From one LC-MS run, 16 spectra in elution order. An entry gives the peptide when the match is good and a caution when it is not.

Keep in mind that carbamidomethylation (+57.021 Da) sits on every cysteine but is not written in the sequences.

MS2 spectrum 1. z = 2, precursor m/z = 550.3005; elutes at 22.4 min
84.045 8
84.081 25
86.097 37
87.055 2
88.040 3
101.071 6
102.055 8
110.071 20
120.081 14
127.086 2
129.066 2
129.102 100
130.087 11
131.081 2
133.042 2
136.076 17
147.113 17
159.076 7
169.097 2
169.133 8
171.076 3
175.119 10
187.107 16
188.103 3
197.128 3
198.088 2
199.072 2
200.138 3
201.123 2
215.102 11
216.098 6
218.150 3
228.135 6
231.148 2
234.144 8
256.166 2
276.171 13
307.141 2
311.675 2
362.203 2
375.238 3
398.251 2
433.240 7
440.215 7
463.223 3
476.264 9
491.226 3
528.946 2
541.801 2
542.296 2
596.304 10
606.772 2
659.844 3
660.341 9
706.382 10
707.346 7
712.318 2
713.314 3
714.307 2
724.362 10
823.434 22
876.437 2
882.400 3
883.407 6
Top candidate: FKVQYAQSK picked at isotope +1 - 0.99
Mods: none; Formula: C51H79N13O14
Identified fragments: imm. Q-17 = 84.045, imm. K-17 = 84.081, imm. Q = 101.071, imm. F = 120.081, y1-18 = 129.102, y1-17 = 130.087, imm. Y = 136.076, y1 = 147.113, y2 = 234.144, b2 = 276.171, y3 = 362.203, b3 = 375.238, y4 = 433.240, y8^2 = 476.264, QYAQ internal = 491.226, y5 = 596.304, y6 = 724.362, y7 = 823.434

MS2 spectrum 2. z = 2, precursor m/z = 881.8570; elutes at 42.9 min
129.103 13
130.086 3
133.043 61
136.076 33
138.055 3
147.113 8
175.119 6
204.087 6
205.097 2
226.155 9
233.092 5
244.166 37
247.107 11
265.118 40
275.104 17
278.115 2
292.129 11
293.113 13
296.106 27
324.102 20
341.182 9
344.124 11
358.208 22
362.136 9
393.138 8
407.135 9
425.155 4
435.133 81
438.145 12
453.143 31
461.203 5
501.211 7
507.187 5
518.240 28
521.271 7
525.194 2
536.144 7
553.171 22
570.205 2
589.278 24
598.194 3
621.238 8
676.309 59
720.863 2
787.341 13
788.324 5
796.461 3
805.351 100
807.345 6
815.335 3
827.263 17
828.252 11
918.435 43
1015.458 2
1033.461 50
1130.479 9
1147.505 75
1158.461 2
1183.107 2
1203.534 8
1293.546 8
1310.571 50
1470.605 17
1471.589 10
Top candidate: EYCYNDIESACNPK - 0.99
Mods: only the fixed ones; Formula: C73H107N19O28S2; From protein: Ferritin (100122197, A0A7M7R1Q0); Protein's organism: Nasonia vitripennis; Peptide ends: one end was not made by the enzyme
Identified fragments: y1-18 = 129.103, y1-17 = 130.086, imm. C(cam) = 133.043, imm. Y = 136.076, y1 = 147.113, y2-18 = 226.155, y2 = 244.166, a2 = 265.118, b2-18 = 275.104, YN internal = 278.115, b2 = 293.113, YC-28 internal = 296.106, YC internal = 324.102, y3-17 = 341.182, y3 = 358.208, YND internal = 393.138, b3-18 = 435.133, CYN internal = 438.145, b3 = 453.143, y4-17 = 501.211, y4 = 518.240, CYND internal = 553.171, y5 = 589.278, b4-18 = 598.194, y6 = 676.309, y7-18 = 787.341, y7-17 = 788.324, y7 = 805.351, b6-18 = 827.263, b6-17 = 828.252, y8 = 918.435, y9-18 = 1015.458, y9 = 1033.461, y10-17 = 1130.479, y10 = 1147.505, y11-17 = 1293.546, y11 = 1310.571, y12 = 1470.605

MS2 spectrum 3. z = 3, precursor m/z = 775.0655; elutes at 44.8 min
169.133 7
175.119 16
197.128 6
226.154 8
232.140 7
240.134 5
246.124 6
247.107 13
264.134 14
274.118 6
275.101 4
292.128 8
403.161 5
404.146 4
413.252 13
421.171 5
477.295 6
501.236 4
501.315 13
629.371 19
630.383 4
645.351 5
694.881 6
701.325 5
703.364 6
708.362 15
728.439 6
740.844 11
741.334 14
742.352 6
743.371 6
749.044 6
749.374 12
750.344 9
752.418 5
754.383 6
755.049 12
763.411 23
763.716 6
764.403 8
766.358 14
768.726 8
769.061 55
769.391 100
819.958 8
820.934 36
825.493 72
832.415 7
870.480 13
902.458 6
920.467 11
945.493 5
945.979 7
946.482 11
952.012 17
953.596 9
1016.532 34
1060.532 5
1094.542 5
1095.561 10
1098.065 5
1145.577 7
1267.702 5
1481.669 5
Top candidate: QYEYTIHVNAEKPVQGAVVR, carrying a sodium ion in place of a proton (+21.982 Da) at an undetermined site - 0.90
Identified fragments: PV-28 internal = 169.133, y1 = 175.119, PV internal = 197.128, KP internal = 226.154, a2 = 264.134, b2-18 = 274.118, b2-17 = 275.101, b2 = 292.128, b3-18 = 403.161, b3-17 = 404.146, y8^2 = 413.252, b3 = 421.171, y9^2 = 477.295, y5 = 501.315, y6 = 629.371, y12^2 = 645.351, y13^2 = 694.881, y7 = 728.439, b12-18^2 = 740.844, b12-17^2 = 741.334, y14^2 = 763.411, precursor-18^3 = 769.061, precursor-17^3 = 769.391, y15^2 = 819.958, y8 = 825.493, y16^2 = 870.480, y17^2 = 952.012, y9 = 953.596, y18^2 = 1016.532, y19^2 = 1098.065, b12-17 = 1481.669

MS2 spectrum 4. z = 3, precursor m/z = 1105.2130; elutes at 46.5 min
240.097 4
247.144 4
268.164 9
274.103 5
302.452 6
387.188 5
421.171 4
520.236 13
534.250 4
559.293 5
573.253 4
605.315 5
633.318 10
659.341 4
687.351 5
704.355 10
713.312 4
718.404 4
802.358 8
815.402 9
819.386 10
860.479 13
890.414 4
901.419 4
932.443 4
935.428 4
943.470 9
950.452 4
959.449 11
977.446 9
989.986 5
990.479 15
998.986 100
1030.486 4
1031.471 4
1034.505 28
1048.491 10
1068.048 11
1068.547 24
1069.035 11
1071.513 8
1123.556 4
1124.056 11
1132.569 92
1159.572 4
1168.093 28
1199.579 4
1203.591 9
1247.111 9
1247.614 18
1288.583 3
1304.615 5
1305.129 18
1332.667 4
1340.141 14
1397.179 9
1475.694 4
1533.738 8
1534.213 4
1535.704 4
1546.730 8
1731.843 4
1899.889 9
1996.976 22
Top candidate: FVSDALADSAAPVAPPANAANANSNDAAKKDEAK picked at isotope +2 - 0.90
Mods: none; Formula: C140H223N41O52
Identified fragments: b2 = 247.144, APV internal = 268.164, SDA internal = 274.103, b5 = 520.236, b6 = 633.318, b7 = 704.355, y6 = 718.404, b8 = 819.386, y8 = 860.479, y19^2 = 950.452, b10-18 = 959.449, b10 = 977.446, y20-18^2 = 989.986, y20-17^2 = 990.479, y20^2 = 998.986, b11-18 = 1030.486, y21^2 = 1034.505, b11 = 1048.491, y10-18 = 1071.513, y23-18^2 = 1123.556, y23-17^2 = 1124.056, y23^2 = 1132.569, y11-17 = 1159.572, y24^2 = 1168.093, y25^2 = 1203.591, y26^2 = 1247.111, y26^2 iso1 = 1247.614, y27^2 = 1304.615, y28^2 = 1340.141, y14 = 1475.694, y15 = 1546.730, y17 = 1731.843, y19 = 1899.889, y20 = 1996.976

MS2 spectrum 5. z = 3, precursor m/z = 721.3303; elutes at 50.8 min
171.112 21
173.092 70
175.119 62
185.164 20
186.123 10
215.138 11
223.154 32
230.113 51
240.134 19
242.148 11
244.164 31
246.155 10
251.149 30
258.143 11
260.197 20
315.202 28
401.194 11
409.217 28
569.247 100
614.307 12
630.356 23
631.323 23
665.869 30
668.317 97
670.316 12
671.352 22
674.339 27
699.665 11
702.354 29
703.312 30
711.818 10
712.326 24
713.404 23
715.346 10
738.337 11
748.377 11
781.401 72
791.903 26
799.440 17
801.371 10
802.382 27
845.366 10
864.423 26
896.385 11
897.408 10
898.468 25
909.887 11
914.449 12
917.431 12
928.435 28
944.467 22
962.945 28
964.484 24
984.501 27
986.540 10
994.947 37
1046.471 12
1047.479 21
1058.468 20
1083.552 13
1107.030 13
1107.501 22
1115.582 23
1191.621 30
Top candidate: TAGLEDKASACEM[Oxidation]LVCYAR picked at isotope +1 - 0.99
Mods: oxidation on M13; Formula: C88H145N25O32S3; From protein: TOG domain-containing protein (100114314, A0A7M7G908); Protein's organism: Nasonia vitripennis
Identified fragments: b2 = 173.092, y1 = 175.119, b3 = 230.113, AGL internal = 242.148, y2 = 246.155, y3 = 409.217, y4 = 569.247, y5 = 668.317, precursor-64^3 = 699.665, y6 = 781.401, y14^2 = 845.366, y15^2 = 909.887, y7 = 928.435, b10 = 944.467, y17-64^2 = 962.945, y17^2 = 994.947

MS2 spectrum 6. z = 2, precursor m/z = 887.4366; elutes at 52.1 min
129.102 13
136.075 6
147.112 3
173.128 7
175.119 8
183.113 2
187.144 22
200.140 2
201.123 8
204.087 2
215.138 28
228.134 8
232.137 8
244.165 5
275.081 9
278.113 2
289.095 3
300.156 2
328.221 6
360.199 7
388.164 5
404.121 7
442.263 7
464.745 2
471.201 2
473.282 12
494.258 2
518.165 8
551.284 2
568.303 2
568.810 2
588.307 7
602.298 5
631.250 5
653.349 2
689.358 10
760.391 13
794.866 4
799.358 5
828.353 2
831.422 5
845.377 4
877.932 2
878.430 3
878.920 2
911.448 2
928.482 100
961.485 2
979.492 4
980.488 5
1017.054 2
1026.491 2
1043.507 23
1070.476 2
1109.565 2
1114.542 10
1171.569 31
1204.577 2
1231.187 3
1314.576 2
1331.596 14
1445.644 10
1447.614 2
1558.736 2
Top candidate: TLLNCGADPAATDIQGR picked at isotope +1 - 0.99
Mods: only the fixed ones; Formula: C72H121N23O27S; From protein: Beta-hexosaminidase bacterial type N-terminal domain-containing protein (A0A7M7ITR7); Protein's organism: Nasonia vitripennis
Identified fragments: y1 = 175.119, a2 = 187.144, LN-28 internal = 200.140, b2 = 215.138, LN internal = 228.134, y2 = 232.137, NC internal = 275.081, CGA internal = 289.095, b3 = 328.221, y3 = 360.199, LNC internal = 388.164, CGAD internal = 404.121, b4 = 442.263, y9^2 = 464.745, y4 = 473.282, y5 = 588.307, b5 = 602.298, y6 = 689.358, y7 = 760.391, b8-17 = 828.353, y8 = 831.422, b8 = 845.377, precursor-18^2 = 877.932, precursor-17^2 = 878.430, y9-17 = 911.448, y9 = 928.482, y10-17 = 1026.491, y10 = 1043.507, y11 = 1114.542, y12 = 1171.569, y13-17 = 1314.576, y13 = 1331.596, y14 = 1445.644, y15 = 1558.736

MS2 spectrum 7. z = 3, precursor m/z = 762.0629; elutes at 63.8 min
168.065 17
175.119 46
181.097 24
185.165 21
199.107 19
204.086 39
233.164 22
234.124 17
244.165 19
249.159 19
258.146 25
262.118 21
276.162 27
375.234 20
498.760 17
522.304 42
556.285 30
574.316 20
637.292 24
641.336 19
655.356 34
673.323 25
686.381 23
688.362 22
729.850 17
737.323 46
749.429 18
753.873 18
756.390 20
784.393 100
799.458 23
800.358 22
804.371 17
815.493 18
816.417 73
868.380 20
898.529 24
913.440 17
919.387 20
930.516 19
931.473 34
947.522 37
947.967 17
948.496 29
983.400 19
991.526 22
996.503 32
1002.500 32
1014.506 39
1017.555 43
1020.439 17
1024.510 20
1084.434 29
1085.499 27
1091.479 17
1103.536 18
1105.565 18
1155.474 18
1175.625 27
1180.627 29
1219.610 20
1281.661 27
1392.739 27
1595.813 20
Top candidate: RNEGVVEFATYSDLKNAIEK picked at isotope +1 - 0.99
Mods: none; Formula: C100H159N27O34
Identified fragments: y2-18 = 258.146, b5 = 556.285, y5 = 574.316, y11^2 = 641.336, b6 = 655.356, b7 = 784.393, y7 = 815.493, b8-18 = 913.440, y8 = 930.516, b8 = 931.473, b17^2 = 947.967, b9 = 1002.500, y9 = 1017.555, b10 = 1103.536, y10 = 1180.627, y11 = 1281.661

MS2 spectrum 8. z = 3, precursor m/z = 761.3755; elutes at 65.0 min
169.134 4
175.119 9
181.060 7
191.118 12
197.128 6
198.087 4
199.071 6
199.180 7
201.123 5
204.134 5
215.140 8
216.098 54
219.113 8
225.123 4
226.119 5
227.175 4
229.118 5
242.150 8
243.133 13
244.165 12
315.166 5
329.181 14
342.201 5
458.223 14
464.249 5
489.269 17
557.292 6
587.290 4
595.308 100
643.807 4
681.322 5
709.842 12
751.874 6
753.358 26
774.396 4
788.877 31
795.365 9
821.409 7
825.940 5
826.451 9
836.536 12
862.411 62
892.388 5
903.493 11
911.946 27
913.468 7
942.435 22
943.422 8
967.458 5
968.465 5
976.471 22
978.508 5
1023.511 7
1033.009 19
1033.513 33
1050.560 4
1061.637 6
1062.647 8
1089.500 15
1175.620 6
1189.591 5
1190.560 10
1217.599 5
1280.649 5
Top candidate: SQLEVFASGGDPDSVAGQFGRR picked at isotope +2 - 0.99
Mods: none; Formula: C97H150N30O34; From protein: Eukaryotic translation initiation factor 3 subunit L (100114220, A0A7M7G384); Protein's organism: Nasonia vitripennis
Identified fragments: y1 = 175.119, FA-28 internal = 191.118, b2-18 = 198.087, b2-17 = 199.071, EV-28 internal = 201.123, LE-28 internal = 215.140, b2 = 216.098, FA internal = 219.113, LE-18 internal = 225.123, EV internal = 229.118, QL internal = 242.150, LE internal = 243.133, SVAG internal = 315.166, b3 = 329.181, LEV internal = 342.201, b4 = 458.223, y9^2 = 489.269, b5 = 557.292, y11^2 = 595.308, y14^2 = 709.842, y15^2 = 753.358, y7-17 = 774.396, y16^2 = 788.877, y17^2 = 862.411, y18^2 = 911.946, y19-18^2 = 967.458, b10 = 976.471, y20^2 = 1033.009, y20^2 iso1 = 1033.513

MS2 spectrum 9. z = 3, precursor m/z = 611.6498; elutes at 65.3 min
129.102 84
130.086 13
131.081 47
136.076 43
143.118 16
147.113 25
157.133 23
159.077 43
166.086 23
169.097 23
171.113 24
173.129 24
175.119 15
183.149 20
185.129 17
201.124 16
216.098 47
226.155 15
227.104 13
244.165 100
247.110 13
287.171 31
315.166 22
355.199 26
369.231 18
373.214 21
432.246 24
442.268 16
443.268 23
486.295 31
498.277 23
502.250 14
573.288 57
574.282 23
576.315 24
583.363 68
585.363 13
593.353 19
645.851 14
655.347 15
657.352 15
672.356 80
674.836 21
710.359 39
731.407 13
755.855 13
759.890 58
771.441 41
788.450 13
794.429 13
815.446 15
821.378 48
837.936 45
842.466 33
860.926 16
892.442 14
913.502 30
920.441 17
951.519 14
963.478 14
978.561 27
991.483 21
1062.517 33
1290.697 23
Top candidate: SAGVVAGQEVAAVVAEEPK, carrying a sodium ion in place of a proton (+21.982 Da) at an undetermined site - 0.90
From protein: Uncharacterized protein (A0A7M7IMA8); Protein's organism: Nasonia vitripennis
Identified fragments: y1-18 = 129.102, y1-17 = 130.086, a2 = 131.081, VA-28 internal = 143.118, y1 = 147.113, b2 = 159.077, VA internal = 171.113, b3 = 216.098, y2-18 = 226.155, EP internal = 227.104, y2 = 244.165, a4 = 287.171, b4 = 315.166, y3-18 = 355.199, y10-17^2 = 498.277, y4 = 502.250, y5 = 573.288, y6 = 672.356, y13^2 = 674.836, y14^2 = 710.359, y15^2 = 759.890, b9 = 821.378, y17^2 = 837.936, y8 = 842.466, y9 = 913.502, b10 = 920.441, b11 = 991.483, b12 = 1062.517

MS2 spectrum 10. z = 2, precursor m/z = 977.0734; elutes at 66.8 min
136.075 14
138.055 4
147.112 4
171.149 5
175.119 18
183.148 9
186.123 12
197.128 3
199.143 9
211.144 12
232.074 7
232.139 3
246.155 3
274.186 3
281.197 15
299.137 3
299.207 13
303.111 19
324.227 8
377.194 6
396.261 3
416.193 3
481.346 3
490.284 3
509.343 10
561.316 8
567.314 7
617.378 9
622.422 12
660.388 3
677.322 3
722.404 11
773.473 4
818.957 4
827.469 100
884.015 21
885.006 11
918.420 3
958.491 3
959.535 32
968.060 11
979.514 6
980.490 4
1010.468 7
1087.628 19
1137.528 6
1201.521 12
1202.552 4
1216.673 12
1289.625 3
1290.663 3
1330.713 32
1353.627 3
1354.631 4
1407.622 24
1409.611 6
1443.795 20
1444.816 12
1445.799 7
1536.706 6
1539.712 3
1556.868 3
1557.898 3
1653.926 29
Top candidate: GKLPIINEKGELVALMAR picked at isotope +1 - 0.99
Mods: none; Formula: C87H154N24O24S; From protein: Inosine-5'-monophosphate dehydrogenase (A0A7M7T9R4); Protein's organism: Nasonia vitripennis
Identified fragments: y1 = 175.119, LP-28 internal = 183.148, b2 = 186.123, LP internal = 211.144, y2 = 246.155, b3-18 = 281.197, b3 = 299.207, LPI internal = 324.227, y3 = 377.194, b4 = 396.261, a5 = 481.346, y4 = 490.284, b5 = 509.343, y5 = 561.316, PIINE internal = 567.314, b6 = 622.422, y6 = 660.388, y13^2 = 722.404, y7 = 773.473, y15-17^2 = 818.957, y15^2 = 827.469, y16^2 = 884.015, y9 = 959.535, precursor-17^2 = 968.060, y10 = 1087.628, y11 = 1216.673, y12 = 1330.713, y13 = 1443.795, y14 = 1556.868, y15 = 1653.926

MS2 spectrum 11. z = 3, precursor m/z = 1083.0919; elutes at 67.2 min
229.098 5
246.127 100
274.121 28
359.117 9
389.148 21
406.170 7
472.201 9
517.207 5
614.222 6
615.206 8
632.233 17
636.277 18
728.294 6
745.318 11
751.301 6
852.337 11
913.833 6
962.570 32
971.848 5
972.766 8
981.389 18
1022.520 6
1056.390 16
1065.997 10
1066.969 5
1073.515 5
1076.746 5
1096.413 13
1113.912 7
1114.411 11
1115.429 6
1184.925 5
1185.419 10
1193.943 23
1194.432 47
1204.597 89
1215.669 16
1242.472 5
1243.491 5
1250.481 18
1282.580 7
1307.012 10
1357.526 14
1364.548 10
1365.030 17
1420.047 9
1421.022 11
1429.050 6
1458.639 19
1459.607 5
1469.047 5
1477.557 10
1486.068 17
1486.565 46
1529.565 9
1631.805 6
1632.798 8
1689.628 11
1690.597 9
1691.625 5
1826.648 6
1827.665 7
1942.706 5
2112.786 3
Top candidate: CIDQDLICDGIDHCGDNFDETDCTAER picked at isotope +3 - 0.99
Mods: only the fixed ones; Formula: C127H194N38O54S4; From protein: Uncharacterized protein (100116852, A0A7M7Q8A9); Protein's organism: Nasonia vitripennis
Identified fragments: a2 = 246.127, b2 = 274.121, DQD internal = 359.117, b3 = 389.148, IDQD internal = 472.201, b4 = 517.207, b5-18 = 614.222, b5-17 = 615.206, b5 = 632.233, y5 = 636.277, b6-17 = 728.294, b6 = 745.318, y6 = 751.301, y7 = 852.337, y15^2 = 913.833, y8 = 981.389, y18^2 = 1056.390, y9 = 1096.413, y19^2 = 1113.912, y19^2 iso1 = 1114.411, b9-18 = 1115.429, y20-18^2 = 1184.925, y20-17^2 = 1185.419, y20^2 = 1193.943, y10 = 1243.491, y21^2 = 1250.481, y22^2 = 1307.012, y11 = 1357.526, y23^2 = 1364.548, y24-17^2 = 1420.047, y25-17^2 = 1477.557, y25^2 = 1486.068, y25^2 iso1 = 1486.565, y13 = 1529.565, y14 = 1689.628, y15 = 1826.648, y15 iso1 = 1827.665

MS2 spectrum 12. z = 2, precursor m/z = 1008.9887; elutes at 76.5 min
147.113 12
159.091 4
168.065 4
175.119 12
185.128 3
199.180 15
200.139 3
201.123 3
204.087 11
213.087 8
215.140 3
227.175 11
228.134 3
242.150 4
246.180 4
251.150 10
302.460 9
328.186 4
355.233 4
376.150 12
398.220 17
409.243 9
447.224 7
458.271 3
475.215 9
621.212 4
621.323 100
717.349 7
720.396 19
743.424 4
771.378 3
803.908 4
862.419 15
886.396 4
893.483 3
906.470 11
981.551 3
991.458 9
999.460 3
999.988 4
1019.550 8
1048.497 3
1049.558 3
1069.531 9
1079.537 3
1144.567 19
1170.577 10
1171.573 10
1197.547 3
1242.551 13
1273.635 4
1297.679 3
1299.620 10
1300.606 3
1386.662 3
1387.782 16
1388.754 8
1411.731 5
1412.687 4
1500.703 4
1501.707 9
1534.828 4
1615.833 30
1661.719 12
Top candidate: LLQCNSETYWVPDYVK picked at isotope +2 - 0.98
Mods: only the fixed ones; Formula: C92H135N21O28S; From protein: Isoleucine--tRNA ligase, cytoplasmic (100119155, A0A7M7GD49); Protein's organism: Nasonia vitripennis
Identified fragments: y1 = 147.113, imm. W = 159.091, a2 = 199.180, PD internal = 213.087, b2 = 227.175, LQ internal = 242.150, y2 = 246.180, b3 = 355.233, PDY internal = 376.150, y3 = 409.243, VPDY internal = 475.215, y5 = 621.323, y6 = 720.396, y7 = 906.470, precursor-17^2 = 999.460, y8 = 1069.531, y9 = 1170.577, y9 iso1 = 1171.573, y10 = 1299.620, y11 = 1386.662, y12 = 1500.703, y12 iso1 = 1501.707

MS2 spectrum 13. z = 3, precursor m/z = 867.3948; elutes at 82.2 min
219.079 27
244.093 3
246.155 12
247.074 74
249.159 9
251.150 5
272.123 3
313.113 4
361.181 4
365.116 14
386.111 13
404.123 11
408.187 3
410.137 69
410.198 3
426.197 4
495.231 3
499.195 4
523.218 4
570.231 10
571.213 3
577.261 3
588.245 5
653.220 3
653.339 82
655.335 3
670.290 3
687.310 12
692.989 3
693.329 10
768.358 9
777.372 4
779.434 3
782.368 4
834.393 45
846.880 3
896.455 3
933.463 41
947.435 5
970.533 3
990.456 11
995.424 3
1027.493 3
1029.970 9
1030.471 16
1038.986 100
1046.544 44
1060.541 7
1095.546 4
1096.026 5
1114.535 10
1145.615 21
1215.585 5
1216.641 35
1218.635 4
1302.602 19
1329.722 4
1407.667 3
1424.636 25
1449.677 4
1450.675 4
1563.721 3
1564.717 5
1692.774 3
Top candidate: DMYIPSSLENFSTSMKDPAFYR picked at isotope +1 - 0.99
Mods: none; Formula: C116H171N27O37S2; From protein: Uncharacterized protein (A0A7M7TCF4); Protein's organism: Nasonia vitripennis
Identified fragments: a2 = 219.079, EN internal = 244.093, b2 = 247.074, PSS internal = 272.123, b3 = 410.137, b4 = 523.218, y5 = 653.339, y6 = 768.358, y13^2 = 782.368, y14^2 = 846.880, y7 = 896.455, y17^2 = 990.456, y8 = 1027.493, y18-18^2 = 1029.970, y18-17^2 = 1030.471, y18^2 = 1038.986, y19^2 = 1095.546, y9 = 1114.535, y10 = 1215.585, y11 = 1302.602, y12 = 1449.677, y12 iso1 = 1450.675, y13 = 1563.721, y13 iso1 = 1564.717, y14 = 1692.774

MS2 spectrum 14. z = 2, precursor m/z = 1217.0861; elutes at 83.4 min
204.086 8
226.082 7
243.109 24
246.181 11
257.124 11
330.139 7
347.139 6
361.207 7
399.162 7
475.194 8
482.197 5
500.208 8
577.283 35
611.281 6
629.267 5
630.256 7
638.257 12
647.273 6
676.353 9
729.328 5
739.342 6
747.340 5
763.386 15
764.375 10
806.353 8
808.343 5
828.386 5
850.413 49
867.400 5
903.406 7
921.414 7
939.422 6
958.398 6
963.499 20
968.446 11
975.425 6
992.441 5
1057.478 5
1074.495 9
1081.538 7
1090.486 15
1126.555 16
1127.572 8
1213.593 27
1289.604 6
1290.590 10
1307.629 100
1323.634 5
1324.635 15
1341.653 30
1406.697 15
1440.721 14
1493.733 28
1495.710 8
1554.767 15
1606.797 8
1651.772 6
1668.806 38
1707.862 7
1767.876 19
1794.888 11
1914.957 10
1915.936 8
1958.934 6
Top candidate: NQSSTFVNNVQSYISSVSEDVK picked at isotope +1 - 0.99
Mods: none; Formula: C103H162N28O40; From protein: Apolipophorin-III (A0A7M7G3C1); Protein's organism: Nasonia vitripennis
Identified fragments: b2-17 = 226.082, b2 = 243.109, y2 = 246.181, b3 = 330.139, y3 = 361.207, b4-18 = 399.162, b5-18 = 500.208, y5 = 577.283, b6-18 = 647.273, y6 = 676.353, y7 = 763.386, y8 = 850.413, y9 = 963.499, b9-17 = 975.425, b9 = 992.441, y10 = 1126.555, y11 = 1213.593, y12-18 = 1323.634, y12-17 = 1324.635, y12 = 1341.653, y13 = 1440.721, y14 = 1554.767, b15-18 = 1651.772, y15 = 1668.806, y16 = 1767.876, y17 = 1914.957

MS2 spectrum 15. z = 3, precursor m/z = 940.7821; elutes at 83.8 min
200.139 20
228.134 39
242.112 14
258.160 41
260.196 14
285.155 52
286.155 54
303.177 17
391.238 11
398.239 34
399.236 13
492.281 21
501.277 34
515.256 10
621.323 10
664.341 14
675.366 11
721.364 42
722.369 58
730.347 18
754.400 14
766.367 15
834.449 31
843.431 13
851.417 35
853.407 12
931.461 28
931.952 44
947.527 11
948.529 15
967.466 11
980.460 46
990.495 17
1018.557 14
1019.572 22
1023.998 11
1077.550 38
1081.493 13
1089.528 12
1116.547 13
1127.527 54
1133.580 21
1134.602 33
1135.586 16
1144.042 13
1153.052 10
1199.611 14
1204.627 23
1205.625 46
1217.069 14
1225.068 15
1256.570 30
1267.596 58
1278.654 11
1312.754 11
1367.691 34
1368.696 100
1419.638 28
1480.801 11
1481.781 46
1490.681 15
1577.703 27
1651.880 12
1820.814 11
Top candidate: VWTEQELLDKSAYEFEETETMLK picked at isotope +1 - 0.99
Mods: none; Formula: C126H191N27O44S; From protein: Leukotriene A(4) hydrolase (A0A7M7G9D0); Protein's organism: Nasonia vitripennis
Identified fragments: a2 = 258.160, y2 = 260.196, b2 = 286.155, y3 = 391.238, y4 = 492.281, y5 = 621.323, y6 = 722.369, y7 = 851.417, y14^2 = 853.407, y16^2 = 967.466, y8 = 980.460, y17^2 = 1023.998, y9 = 1127.527, y19-17^2 = 1144.042, y20^2 = 1217.069, y10 = 1256.570, y21^2 = 1267.596, y11 = 1419.638, y12 = 1490.681, y13 = 1577.703, y15 = 1820.814

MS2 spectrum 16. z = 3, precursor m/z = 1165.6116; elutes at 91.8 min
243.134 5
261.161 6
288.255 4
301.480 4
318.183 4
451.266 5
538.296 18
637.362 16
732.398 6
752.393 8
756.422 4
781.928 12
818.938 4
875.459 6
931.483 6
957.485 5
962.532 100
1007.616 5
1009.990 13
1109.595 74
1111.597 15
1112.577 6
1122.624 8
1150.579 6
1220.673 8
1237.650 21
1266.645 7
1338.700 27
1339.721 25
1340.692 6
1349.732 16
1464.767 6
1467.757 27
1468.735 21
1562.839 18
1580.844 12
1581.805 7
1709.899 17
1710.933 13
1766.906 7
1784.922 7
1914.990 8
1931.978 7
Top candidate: SIIGLLQSHATVENVFGFLETQFPIDVSYLR picked at isotope +1 - 0.80; else SIIGLLQSHATVEN[Deamidated]VFGFLETQFPIDVSYLR - 0.05
From protein: Apolipophorins (100120378, A0A7M7G5E8); Protein's organism: Nasonia vitripennis
Identified fragments (first sequence): LE internal = 243.134, FL internal = 261.161, GFL internal = 318.183, y3 = 451.266, y4 = 538.296, y5 = 637.362, b14^2 = 732.398, y6 = 752.393, b15^2 = 781.928, b17-17^2 = 875.459, y16-18^2 = 957.485, y8 = 962.532, y9 = 1109.595, y10 = 1237.650, b23^2 = 1266.645, y11 = 1338.700, b13 = 1349.732, y12 = 1467.757, b15 = 1562.839, y13 = 1580.844, y28-18^2 = 1581.805, b16 = 1709.899, y15-18 = 1766.906, y15 = 1784.922, y16-17 = 1914.990, y16 = 1931.978

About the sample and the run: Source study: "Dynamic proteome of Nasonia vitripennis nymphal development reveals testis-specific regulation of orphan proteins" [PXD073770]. Derived from Nasonia vitripennis. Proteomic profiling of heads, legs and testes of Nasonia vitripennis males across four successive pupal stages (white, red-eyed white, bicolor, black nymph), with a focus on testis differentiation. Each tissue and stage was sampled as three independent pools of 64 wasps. The proteins had been digested by trypsin. Data were collected on Q Exactive HF.